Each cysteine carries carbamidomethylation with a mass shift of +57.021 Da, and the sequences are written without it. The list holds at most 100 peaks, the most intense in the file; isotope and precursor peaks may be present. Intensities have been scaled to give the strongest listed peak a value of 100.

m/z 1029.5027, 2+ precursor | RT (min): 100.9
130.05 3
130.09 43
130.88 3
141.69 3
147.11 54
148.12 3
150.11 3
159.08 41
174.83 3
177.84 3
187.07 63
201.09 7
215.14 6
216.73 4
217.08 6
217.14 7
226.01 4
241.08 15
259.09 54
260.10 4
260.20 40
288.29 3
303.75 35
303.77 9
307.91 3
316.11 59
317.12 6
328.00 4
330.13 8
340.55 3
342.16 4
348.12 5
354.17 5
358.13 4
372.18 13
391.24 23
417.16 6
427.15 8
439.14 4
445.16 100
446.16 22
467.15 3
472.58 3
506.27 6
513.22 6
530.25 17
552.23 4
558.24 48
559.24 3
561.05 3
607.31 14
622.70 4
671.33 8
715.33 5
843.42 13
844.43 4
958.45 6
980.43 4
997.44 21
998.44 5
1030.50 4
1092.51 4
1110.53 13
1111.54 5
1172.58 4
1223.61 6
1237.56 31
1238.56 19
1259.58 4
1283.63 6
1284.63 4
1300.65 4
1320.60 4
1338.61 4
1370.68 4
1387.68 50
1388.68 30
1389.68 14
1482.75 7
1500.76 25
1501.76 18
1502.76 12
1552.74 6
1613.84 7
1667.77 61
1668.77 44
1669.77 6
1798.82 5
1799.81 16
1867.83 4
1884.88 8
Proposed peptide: DAEEIISQTIDTITDMIK, carrying a sodium ion in place of a proton (+21.982 Da) at an undetermined site
Chance of being right: 0.90
Ion assignments: {"445.16": "b4", "187.07": "b2", "1667.77": "b15", "316.11": "b3", "259.09": "EE internal", "147.11": "y1", "1387.68": "y12", "558.24": "b5", "1668.77": "b15+i", "130.09": "y1-NH3", "159.08": "a2", "260.20": "y2", "1237.56": "b11", "1388.68": "y12+i", "1500.76": "y13", "391.24": "y3", "446.16": "b4+i", "1238.56": "b11+i", "1501.76": "y13+i", "530.25": "a5", "241.08": "EE-H2O internal", "1389.68": "y12+2i", "607.31": "y5", "372.18": "EEI internal", "1502.76": "y13+2i", "671.33": "b6", "427.15": "b4-H2O", "330.13": "AEE internal", "1613.84": "y14", "201.09": "AE internal", "1482.75": "y13-H2O", "1552.74": "b14", "217.08": "TD internal", "1669.77": "b15+2i", "1283.63": "y11-NH3", "958.45": "y8", "317.12": "b3+i", "506.27": "y4", "417.16": "a4", "215.14": "TI internal", "1798.82": "b16", "354.17": "EEI-H2O internal", "348.12": "TDM internal", "1338.61": "b12", "1320.60": "b12-H2O", "1284.63": "y11-NH3+i", "1300.65": "y11", "260.10": "EE internal+i", "148.12": "y1+i", "559.24": "b5+i"}

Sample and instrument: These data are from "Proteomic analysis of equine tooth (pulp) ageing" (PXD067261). The specimen is from Equus caballus. The sample: material: dental pulp of cheek tooth; extract: guanidine hydrochloride extract. Digestion of the proteins employed trypsin. Data were collected on Q Exactive HF.